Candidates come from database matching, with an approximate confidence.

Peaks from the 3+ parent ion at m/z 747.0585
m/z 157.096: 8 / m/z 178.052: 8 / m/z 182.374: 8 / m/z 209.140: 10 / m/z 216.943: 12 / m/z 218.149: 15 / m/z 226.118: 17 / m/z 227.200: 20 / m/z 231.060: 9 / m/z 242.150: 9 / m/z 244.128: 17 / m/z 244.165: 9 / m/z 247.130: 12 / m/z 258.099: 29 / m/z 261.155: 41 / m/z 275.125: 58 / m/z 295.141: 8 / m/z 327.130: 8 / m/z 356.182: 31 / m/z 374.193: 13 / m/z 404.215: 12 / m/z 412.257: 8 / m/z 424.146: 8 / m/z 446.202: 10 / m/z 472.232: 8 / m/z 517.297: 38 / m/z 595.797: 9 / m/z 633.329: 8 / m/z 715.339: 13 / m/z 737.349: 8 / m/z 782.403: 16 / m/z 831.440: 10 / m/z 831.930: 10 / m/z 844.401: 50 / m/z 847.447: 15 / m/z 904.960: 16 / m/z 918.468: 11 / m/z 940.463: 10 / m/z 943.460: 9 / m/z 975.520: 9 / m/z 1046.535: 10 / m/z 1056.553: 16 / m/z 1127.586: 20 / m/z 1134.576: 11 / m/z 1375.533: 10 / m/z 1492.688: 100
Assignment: HHVLQNDVLAHQSTVEAVNK (very strong)
Error: +1.4 ppm
Intensity explained: 45%
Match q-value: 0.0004
Measured neutral mass: 2238.154 Da
Fragment matches: 242.150 [LQ internal], 244.128 [y2-17], 247.130 [a2], 261.155 [y2], 275.125 [b2], 356.182 [b3-18], 374.193 [b3], 472.232 [b8(2+)], 831.440 [b15-18(2+)], 831.930 [b15-17(2+)], 844.401 [b7], 847.447 [y8], 904.960 [b16(2+)], 940.463 [b17(2+)], 943.460 [b8], 975.520 [y9], 1056.553 [b9], 1127.586 [b10]

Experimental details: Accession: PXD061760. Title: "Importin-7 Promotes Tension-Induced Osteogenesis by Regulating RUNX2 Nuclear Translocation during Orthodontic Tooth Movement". The sample analysed here came from Rattus norvegicus. The sample: material: bone marrow mesenchymal stem cells (lysate); pull-down: anti-IPO7 antibody; extract: immunoprecipitate. The digestion used trypsin. The instrument in this experiment was Q Exactive. The peak lists were processed by MaxQuant, which moves fragments of known charge to their 1+ m/z.